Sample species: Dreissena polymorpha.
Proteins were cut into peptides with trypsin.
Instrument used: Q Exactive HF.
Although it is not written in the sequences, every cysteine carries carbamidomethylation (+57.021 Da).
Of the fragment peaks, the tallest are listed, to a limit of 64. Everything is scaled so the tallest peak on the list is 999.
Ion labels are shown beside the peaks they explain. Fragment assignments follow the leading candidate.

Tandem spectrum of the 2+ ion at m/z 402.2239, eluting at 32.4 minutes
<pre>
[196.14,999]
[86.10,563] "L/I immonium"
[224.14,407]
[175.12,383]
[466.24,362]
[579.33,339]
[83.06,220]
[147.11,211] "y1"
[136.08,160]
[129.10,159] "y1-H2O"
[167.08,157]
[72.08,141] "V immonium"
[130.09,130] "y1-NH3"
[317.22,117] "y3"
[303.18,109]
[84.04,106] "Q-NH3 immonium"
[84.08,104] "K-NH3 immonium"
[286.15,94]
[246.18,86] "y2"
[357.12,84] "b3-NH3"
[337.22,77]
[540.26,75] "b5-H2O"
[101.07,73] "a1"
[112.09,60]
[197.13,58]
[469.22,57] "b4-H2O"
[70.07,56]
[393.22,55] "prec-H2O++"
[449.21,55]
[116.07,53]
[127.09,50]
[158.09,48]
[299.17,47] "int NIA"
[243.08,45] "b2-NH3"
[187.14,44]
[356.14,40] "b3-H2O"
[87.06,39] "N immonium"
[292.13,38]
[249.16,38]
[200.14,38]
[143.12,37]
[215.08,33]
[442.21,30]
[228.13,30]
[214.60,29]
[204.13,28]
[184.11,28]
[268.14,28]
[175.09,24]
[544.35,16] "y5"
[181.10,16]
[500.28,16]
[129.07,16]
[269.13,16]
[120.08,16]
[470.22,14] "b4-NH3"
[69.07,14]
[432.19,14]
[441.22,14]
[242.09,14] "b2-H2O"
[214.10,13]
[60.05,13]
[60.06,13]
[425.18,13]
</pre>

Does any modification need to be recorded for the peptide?
No modification to report.

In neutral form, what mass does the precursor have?
Using (m/z − 1.00728) × 2, the mass is 802.433 Da.

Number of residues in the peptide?
7 amino acid residues.

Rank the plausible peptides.
QMNIAVK
Chance of being right: 90%

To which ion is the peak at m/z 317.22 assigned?
Identity of m/z 317.22: y3 - the last 3 residues (AVK), charge 1+.

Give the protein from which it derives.
Vitellogenin domain-containing protein (DPMN_192633, A0A9D4BFA6), residues 510 to 516.